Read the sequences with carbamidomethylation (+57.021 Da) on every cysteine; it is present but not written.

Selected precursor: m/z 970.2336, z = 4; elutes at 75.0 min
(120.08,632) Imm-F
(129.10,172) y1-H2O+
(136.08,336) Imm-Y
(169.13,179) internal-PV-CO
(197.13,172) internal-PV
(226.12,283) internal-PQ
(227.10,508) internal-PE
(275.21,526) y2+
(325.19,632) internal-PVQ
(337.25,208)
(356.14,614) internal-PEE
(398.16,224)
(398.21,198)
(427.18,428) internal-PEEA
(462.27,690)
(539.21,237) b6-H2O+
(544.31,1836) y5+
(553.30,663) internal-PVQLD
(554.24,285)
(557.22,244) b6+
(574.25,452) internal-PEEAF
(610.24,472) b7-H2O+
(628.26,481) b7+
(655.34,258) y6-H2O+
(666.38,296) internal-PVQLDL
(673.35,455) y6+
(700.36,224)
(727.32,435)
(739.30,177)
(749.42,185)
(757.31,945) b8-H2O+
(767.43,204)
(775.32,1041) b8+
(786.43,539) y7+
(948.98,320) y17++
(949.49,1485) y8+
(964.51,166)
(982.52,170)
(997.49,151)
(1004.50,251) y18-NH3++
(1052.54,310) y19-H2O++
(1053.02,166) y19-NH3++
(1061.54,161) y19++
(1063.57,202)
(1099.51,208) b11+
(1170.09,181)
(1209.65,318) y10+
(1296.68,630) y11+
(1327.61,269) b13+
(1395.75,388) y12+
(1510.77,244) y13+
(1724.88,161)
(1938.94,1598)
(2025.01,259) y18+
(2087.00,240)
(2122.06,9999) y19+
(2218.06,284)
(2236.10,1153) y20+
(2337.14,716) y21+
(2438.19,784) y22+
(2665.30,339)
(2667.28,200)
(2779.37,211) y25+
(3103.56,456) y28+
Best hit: GGSPEEAFPVQLDLTTNPQGDTLDVSFLYLEPGDKK
Confidence: almost certain, 99%
Modifications: none; Precursor mass error: +2.8 ppm; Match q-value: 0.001; Observed mass: 3876.905 Da

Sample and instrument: This one is from Mus musculus. Digestion of the proteins employed trypsin. Instrument used: Q Exactive.